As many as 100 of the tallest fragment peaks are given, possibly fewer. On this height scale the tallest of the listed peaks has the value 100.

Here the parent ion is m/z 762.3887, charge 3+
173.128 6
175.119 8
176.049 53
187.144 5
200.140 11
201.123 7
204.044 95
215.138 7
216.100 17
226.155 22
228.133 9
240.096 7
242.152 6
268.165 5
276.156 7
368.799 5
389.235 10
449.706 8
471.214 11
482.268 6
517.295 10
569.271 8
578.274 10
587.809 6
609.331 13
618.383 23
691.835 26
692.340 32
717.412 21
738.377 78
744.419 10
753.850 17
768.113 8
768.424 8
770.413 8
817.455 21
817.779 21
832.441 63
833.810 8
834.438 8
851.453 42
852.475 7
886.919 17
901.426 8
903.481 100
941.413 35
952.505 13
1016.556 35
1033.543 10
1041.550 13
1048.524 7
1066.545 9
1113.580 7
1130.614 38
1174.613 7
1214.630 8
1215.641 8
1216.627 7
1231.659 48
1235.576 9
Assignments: 276.156 y2; 389.235 y3; 517.295 y4; 717.412 y6; 832.441 y7; 903.481 y8; 1016.556 y9; 1130.614 y10; 1231.659 y11; 1041.550 y19++; 204.044 b1; 941.413 b8; 471.214 b8++; 578.274 b10++; 691.835 b12++; 1113.580 y10-NH3; 1214.630 y11-NH3; 569.271 b10-H2O++; 176.049 a1; 173.128 internal-SL-CO; 187.144 internal-IT-CO; 200.140 internal-NL-CO; 201.123 internal-SL; 215.138 internal-IT; 226.155 internal-PK; 228.133 internal-NL; 242.152 internal-LQ; 609.331 internal-PKPSAQ; 692.340 b12++ 13C; 1215.641 y11-NH3 13C
Candidate sequences:
#1 [Carbamyl]-C[Carbamidomethyl]PKPSAQEITNLADSLQLEK [99%]
Modifications: carbamylation on the N-terminus and carbamidomethylation on C1; Formula: C96H161N27O35S; Calculated mass: 2284.1369 Da; Matched intensity: 64%; Protein: POU domain, class 3, transcription factor 3 (POU3F3, P20264); Position in protein: 428-447; Taxon: Homo sapiens; Precursor neutral mass: 2284.144 Da

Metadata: The sample was obtained from Homo sapiens. The sample: strain: U2OS; treatment: hydroxyurea; time: 24 h; extract: His10-SUMO-2 conjugate purification (denaturing). Digested with trypsin. Precursor fragmentation: HCD.